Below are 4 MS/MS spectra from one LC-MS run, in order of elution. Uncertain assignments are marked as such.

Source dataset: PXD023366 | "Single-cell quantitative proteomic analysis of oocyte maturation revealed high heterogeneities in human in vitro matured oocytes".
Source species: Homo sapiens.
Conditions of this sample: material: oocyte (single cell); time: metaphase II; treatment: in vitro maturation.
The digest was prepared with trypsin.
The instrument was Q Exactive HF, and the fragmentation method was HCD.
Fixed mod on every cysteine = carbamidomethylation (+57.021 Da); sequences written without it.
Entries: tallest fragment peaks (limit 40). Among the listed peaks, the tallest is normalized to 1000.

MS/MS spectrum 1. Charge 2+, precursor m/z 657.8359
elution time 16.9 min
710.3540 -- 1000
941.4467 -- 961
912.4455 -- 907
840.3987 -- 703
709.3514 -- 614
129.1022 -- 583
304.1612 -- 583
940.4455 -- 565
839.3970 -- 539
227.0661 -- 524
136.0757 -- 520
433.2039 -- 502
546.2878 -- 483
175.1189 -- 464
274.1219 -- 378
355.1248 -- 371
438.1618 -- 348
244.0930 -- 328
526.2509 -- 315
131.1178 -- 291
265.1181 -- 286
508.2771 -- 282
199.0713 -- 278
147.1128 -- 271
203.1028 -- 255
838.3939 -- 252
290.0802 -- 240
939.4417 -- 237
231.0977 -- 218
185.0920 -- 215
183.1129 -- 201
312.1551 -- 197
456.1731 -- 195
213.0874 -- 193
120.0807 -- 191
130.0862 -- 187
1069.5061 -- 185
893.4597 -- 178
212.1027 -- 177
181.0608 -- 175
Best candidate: YEKEFLEVEK as its M+1 isotope - 65%
Annotated peaks:
imm(F)	120.0807
y1-H2O	129.1022
y1-NH3	130.0862
imm(Y)	136.0757
y1	147.1128
a2	265.1181
y7	893.4597
b7	939.4417
b7 M+1	940.4455

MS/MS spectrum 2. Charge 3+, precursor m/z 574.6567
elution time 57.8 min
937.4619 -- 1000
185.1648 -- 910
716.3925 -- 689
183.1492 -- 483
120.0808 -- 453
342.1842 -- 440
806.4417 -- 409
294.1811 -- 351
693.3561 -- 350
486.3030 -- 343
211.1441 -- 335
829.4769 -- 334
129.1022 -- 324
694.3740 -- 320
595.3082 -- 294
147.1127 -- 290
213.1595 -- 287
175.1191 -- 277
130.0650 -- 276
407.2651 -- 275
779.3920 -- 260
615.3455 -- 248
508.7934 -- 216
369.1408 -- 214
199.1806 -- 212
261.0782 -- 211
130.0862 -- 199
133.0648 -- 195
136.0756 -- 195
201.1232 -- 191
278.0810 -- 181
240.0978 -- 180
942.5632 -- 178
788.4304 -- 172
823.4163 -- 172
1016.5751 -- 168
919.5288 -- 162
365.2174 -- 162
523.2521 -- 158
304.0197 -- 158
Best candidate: EQEVPPVIITETPLR as its M+1 isotope - 90%
Modifications: none
Formula: C77H129N19O25
Explained intensity: 27%
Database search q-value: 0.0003
Protein's organism: Homo sapiens
Annotated peaks:
y1	175.1191
b2-H2O	240.0978
int. VPP	294.1811
b3-H2O	369.1408
int. PPVI	407.2651
y4	486.3030
y5	615.3455
y6	716.3925
b7	779.3920
y7	829.4769
y8	942.5632

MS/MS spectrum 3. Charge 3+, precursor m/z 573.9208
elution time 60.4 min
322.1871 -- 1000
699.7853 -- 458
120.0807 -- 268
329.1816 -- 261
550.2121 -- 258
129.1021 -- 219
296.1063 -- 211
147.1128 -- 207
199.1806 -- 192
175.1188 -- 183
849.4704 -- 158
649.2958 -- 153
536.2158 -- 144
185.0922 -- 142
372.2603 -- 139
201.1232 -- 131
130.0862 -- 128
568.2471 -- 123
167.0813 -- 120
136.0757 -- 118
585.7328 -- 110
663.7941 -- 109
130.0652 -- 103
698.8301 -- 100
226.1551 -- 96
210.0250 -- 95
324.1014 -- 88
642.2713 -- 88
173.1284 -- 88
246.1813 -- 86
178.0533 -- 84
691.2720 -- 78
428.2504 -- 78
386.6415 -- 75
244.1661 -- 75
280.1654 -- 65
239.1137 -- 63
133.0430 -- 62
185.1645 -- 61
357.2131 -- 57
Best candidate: CYVPQNLGEALDFR with a calcium ion in place of two protons (+37.947 Da); the site is not settled - 40%
Annotated peaks:
imm(F)	120.0807
a1	133.0430
imm(Y)	136.0757
y1	175.1188
a2	296.1063
y2	322.1871
b2	324.1014
prec-NH3+++	568.2471
y11++	649.2958
y12++	698.8301

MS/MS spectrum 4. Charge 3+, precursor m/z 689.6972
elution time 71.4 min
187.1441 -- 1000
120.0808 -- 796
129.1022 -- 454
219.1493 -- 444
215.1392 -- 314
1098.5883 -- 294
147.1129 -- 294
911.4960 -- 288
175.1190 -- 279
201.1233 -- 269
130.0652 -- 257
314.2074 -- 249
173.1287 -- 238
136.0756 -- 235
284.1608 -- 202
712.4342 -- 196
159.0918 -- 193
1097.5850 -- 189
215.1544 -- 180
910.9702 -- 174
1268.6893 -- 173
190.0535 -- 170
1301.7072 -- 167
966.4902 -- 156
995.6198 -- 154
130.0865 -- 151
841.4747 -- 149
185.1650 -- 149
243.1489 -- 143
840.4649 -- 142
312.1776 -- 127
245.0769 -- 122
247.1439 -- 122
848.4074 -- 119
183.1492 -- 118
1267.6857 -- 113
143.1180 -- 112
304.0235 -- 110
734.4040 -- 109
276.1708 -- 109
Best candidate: VFDEFKPLVEEPQNLIK and a sodium ion in place of a proton (+21.982 Da), position not fixed by the fragments - 40%
Annotated peaks:
imm(F)	120.0808
y1-H2O	129.1022
y1-NH3	130.0865
y1	147.1129
y3++	187.1441
a2	219.1493
b2	247.1439
y6	712.4342
y7	841.4747
y15++	910.9702